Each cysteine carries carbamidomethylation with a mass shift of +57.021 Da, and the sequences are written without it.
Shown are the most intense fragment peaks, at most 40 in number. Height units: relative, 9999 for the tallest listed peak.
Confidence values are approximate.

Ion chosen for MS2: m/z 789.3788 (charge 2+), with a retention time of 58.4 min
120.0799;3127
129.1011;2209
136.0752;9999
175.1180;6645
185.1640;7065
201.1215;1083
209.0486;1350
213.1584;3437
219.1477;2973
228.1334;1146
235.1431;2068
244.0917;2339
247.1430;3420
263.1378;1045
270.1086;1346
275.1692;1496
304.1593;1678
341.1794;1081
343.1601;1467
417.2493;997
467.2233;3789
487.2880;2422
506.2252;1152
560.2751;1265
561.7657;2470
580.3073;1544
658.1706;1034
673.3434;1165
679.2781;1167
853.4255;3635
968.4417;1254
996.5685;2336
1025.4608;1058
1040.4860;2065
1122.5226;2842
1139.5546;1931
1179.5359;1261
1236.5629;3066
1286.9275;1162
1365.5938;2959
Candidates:
- LVEGGPGDCLLYER [99%]
Modifications: only the fixed ones | Elemental formula: C68H108N18O23S | Explained intensity: 61% | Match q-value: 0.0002 | Species: Nitrospira moscoviensis | Residues the ladder does not order: L1-V2, C9-L10
Matched peaks: 136.08 imm(Y), 175.12 y1, 185.16 a2, 213.16 b2, 244.09 int(EGG), 270.11 int(PGD), 304.16 y2, 343.16 int(VEGG), 467.22 y3, 561.77 y9^2+, 580.31 y4, 853.43 y6, 968.44 y7, 1025.46 y8, 1122.52 y9, 1179.54 y10, 1236.56 y11, 1365.59 y12

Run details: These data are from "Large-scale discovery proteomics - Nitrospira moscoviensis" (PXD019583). Species of origin: Nitrospira moscoviensis. Recorded for this sample: run type: fraction series; strain: M-1; genome: NZ_CP011801.1; material: cells; medium: NOB mineral salts medium with nitrite; setting: membrane bioreactor, steady state; extract: soluble protein fraction, high pH reversed-phase fractionated; fraction: high pH fraction 3. Digestion enzyme: trypsin. Instrument of acquisition: Q Exactive.